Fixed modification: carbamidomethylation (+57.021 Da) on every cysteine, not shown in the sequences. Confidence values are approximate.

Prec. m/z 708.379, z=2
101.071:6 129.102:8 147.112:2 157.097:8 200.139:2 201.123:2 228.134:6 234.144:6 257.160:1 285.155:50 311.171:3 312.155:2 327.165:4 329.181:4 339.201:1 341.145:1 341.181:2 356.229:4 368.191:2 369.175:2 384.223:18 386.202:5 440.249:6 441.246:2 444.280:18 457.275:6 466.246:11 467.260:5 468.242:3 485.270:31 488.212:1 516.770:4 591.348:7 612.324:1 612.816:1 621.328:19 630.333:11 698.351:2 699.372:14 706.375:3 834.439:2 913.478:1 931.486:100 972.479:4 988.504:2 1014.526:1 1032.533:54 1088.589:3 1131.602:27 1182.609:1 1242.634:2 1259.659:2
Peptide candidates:
* GVQVTPQDFPISK [99%]
Modified residues: none
Intensity explained: 94%
Cleavages seen: 10 of 12
Residues the ladder does not order: G1-V2, P10-I11
Peak assignments: y8 931.486, y9 1032.533, b3 285.155, b5 485.270, y10 1131.602, y11-H2O^2 621.328, b4 384.223, y4 444.280, precursor-H2O^2 699.372, y8^2 466.246, y11^2 630.333, a2 129.102, b2 157.097, y5 591.348, y2 234.144, int VQ 228.134, immonium Q 101.071, a5 457.275, b5-H2O 467.260, int TPQ 327.165, y9^2 516.770, int QVT 329.181, b9 972.479, a4 356.229, y6 706.375, b5-NH3 468.242, int QVT-H2O 311.171, int VQ-CO 200.139, y11 1259.659, int PQDFPI 698.351, y7 834.439, int VT 201.123, y11-NH3 1242.634, y1 147.112, b11 1182.609, y8-H2O 913.478, int PQDF 488.212, a3 257.160, int PQD 341.145, y9-H2O 1014.526

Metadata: Experimental condition: run type: standard. How were the ions fragmented? By HCD. Origin: chemical peptide synthesis.